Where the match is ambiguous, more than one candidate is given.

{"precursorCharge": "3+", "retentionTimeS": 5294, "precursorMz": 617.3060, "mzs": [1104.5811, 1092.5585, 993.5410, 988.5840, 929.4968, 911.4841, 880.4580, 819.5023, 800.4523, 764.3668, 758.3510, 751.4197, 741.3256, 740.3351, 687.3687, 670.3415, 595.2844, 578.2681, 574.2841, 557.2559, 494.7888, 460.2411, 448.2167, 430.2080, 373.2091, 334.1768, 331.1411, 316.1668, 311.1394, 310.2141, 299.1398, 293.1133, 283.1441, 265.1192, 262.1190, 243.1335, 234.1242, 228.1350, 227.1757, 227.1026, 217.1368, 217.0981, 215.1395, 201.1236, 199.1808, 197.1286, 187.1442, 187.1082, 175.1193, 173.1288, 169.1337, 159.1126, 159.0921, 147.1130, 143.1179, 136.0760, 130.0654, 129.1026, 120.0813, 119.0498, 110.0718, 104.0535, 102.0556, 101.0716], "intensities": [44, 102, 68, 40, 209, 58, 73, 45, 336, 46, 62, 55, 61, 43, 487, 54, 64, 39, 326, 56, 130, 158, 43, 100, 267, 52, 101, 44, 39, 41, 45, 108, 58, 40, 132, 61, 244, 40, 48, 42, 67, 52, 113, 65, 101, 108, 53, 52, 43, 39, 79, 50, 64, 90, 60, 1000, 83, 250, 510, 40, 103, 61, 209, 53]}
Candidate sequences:
1. NFSVFYYEILNSPEK	99%
Modifications: none | Chemical formula: C88H124N18O26 | Precursor error: +1.5 ppm
Fragment annotation:
E immonium: 102.06
F immonium: 120.08
y(1)-18: 129.10
Y immonium: 136.08
y(1): 147.11
y(3)^2+: 187.11
int IL-28: 199.18
int EI-28: 215.14
int PE: 227.10
int IL: 227.18
int LN: 228.14
a(2): 234.12
int EI: 243.13
b(2): 262.12
int YE-28: 265.12
int FY-28: 283.14
int YE: 293.11
int FY: 311.14
int FSV-18: 316.17
b(3)-18: 331.14
int FSV: 334.18
y(3): 373.21
b(4)-18: 430.21
b(4): 448.22
y(4): 460.24
y(5)-17: 557.26
y(5): 574.28
b(5): 595.28
y(6)-17: 670.34
y(6): 687.37
b(6)-18: 740.34
b(6)-17: 741.33
b(6): 758.35
y(7): 800.45
y(8)-18: 911.48
y(8): 929.50
y(9): 1092.56

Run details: The sample was sourced from Homo sapiens. Experimental condition: extract: K-GG peptide immunoprecipitation. MS/MS fragmentation: HCD.